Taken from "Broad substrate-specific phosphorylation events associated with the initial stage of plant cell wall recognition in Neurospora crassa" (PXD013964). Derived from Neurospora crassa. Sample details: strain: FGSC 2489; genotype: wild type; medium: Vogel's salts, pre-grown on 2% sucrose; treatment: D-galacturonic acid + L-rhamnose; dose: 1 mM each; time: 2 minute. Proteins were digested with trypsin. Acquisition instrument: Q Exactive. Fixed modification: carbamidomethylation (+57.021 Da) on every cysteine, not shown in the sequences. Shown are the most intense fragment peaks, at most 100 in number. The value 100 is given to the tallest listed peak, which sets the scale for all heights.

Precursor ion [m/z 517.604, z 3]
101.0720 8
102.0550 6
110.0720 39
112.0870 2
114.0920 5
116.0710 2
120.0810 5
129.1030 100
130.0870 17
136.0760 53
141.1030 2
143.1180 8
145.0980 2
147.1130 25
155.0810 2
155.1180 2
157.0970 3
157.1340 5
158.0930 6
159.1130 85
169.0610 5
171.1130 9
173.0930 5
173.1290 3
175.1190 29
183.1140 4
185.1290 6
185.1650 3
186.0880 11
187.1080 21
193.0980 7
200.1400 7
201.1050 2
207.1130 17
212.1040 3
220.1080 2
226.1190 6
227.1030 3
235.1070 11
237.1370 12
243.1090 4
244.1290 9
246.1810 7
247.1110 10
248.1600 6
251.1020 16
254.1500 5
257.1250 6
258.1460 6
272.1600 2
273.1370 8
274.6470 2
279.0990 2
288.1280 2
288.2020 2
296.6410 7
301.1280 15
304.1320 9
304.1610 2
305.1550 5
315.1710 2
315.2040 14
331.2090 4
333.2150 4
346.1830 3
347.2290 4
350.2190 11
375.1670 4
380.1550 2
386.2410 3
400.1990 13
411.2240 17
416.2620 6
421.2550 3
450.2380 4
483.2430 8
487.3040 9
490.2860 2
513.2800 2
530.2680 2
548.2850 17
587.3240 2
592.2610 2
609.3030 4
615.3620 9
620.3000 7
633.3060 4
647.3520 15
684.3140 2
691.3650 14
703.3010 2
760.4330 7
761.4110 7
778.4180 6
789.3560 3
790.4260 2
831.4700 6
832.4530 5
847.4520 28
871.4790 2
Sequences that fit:
1) AKDYNQAIVHYTK, probability 99%
Molecular formula: C70H107N19O21; Share of listed intensity explained: 40%; Bonds covered: 10 of 12; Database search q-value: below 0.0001; Taxon: Neurospora crassa
Ion assignments: 101.0720: immonium Q; 110.0720: immonium H; 116.0710: y(2)-NH3++; 129.1030: y(1)-H2O+; 130.0870: y(1)-NH3+; 136.0760: immonium Y; 147.1130: y(1)+; 183.1140: b(2)-NH3+; 200.1400: b(2)+; 248.1600: y(2)+; 274.6470: y(4)++; 288.1280: b(5)-NH3++; 296.6410: b(5)++; 315.1710: b(3)+; 350.2190: IVH internal; 400.1990: VHY internal; 411.2240: y(3)+; 421.2550: AIVH internal; 513.2800: IVHY internal; 530.2680: y(4)-H2O+; 548.2850: y(4)+; 647.3520: y(5)+; 703.3010: b(6)-NH3+; 760.4330: y(6)+; 831.4700: y(7)+